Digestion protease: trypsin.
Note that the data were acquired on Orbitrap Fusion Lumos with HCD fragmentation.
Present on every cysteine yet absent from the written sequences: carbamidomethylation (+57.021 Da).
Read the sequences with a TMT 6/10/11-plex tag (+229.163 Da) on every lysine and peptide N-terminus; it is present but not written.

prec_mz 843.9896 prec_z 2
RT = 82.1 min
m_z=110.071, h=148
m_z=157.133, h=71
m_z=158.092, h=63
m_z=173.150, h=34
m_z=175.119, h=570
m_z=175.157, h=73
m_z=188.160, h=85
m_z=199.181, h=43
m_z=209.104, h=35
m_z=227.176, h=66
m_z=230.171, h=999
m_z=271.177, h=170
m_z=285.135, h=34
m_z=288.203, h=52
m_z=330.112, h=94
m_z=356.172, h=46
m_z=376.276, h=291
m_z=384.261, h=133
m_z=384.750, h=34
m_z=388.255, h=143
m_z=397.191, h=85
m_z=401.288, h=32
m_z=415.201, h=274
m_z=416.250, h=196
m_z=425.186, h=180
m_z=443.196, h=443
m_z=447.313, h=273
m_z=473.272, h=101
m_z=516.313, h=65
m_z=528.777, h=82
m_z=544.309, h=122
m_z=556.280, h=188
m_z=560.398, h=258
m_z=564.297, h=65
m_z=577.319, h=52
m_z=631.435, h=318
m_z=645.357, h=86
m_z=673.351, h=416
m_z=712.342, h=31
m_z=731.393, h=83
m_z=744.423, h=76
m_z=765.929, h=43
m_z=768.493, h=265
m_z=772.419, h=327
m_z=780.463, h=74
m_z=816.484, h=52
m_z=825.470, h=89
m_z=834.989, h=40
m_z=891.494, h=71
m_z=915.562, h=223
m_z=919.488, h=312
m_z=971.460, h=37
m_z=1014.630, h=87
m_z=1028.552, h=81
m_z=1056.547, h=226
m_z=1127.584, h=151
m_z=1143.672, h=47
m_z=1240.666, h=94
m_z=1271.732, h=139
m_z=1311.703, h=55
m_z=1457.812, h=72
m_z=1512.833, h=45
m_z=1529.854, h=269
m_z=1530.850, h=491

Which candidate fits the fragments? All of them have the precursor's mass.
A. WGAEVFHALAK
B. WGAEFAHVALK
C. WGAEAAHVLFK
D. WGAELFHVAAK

The answer is A.

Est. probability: 99%
Peak assignments: imm. H (110.071); internal HA (209.104); cleaved tag (230.171); internal FH (285.135); internal FHA (356.172); y1 (376.276); y5++ (384.750); a1 (388.255); b1 (416.250); y2 (447.313); b2 (473.272); a3 (516.313); b7++ (528.777); b3 (544.309); y3 (560.398); b8++ (564.297); y4 (631.435); a4 (645.357); b4 (673.351); a5 (744.423); y5 (768.493); b5 (772.419); parent-H2O++ (834.989); a6 (891.494); y6 (915.562); b6 (919.488); y7 (1014.630); a7 (1028.552); b7 (1056.547); b8 (1127.584); y8 (1143.672); b9 (1240.666); y10 (1271.732); b10 (1311.703)